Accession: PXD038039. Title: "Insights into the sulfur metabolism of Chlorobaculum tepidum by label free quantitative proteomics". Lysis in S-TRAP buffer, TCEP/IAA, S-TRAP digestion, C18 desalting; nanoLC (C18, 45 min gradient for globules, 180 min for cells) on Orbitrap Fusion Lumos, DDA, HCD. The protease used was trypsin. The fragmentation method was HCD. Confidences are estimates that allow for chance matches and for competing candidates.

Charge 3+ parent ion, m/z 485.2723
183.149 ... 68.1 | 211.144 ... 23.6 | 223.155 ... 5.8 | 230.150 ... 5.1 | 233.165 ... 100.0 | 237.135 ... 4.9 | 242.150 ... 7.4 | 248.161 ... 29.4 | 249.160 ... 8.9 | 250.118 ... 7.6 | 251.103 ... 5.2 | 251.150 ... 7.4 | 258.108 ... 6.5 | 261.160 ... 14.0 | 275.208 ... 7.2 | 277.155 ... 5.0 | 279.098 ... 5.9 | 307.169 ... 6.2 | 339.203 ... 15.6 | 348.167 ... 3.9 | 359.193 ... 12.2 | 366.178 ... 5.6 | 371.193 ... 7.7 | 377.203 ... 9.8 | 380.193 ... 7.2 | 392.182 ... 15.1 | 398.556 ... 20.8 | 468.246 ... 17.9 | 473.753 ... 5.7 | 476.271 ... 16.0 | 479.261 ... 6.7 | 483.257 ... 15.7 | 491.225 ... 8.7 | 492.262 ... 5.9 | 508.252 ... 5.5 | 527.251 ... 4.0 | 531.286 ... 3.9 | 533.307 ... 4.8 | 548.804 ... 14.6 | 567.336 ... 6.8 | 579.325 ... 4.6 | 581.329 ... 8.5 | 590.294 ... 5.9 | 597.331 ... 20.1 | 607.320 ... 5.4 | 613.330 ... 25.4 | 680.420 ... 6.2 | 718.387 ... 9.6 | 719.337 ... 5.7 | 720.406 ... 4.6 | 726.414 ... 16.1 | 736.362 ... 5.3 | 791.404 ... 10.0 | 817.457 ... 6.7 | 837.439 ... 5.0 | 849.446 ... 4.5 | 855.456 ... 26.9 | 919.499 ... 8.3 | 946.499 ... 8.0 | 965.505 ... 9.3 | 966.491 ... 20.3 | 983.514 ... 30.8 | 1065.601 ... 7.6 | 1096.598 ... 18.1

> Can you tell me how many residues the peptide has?
Residues: 12.

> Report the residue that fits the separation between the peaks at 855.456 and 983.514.
Here the gap is 128.058, a match for glutamine (Q) with its residue mass of 128.059.

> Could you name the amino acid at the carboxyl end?
The residue is lysine (K).

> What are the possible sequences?
FLPLQEIHVETK
Est. probability: 0.99

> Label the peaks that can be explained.
183.15 -> internal LP-CO; 211.14 -> internal LP; 223.16 -> internal IH-CO; 230.15 -> y2-H2O; 233.17 -> a2; 237.14 -> internal HV; 242.15 -> internal LQ; 248.16 -> y2; 251.15 -> internal IH; 258.11 -> internal QE; 261.16 -> b2; 307.17 -> y5²⁺; 339.20 -> internal PLQ; 348.17 -> internal HVE-H2O; 359.19 -> y3-H2O; 366.18 -> internal HVE; 371.19 -> internal LQE; 377.20 -> y3; 380.19 -> internal EIH; 398.56 -> y10³⁺; 468.25 -> internal PLQE; 476.27 -> y4; 479.26 -> internal EIHV; 483.26 -> y8-H2O²⁺; 492.26 -> y8²⁺; 508.25 -> internal QEIH; 548.80 -> y9²⁺; 581.33 -> internal PLQEI; 597.33 -> y10²⁺; 613.33 -> y5; 718.39 -> internal PLQEIH; 726.41 -> y6; 837.44 -> y7-H2O; 855.46 -> y7; 965.51 -> y8-H2O; 966.49 -> y8-NH3; 983.51 -> y8; 1096.60 -> y9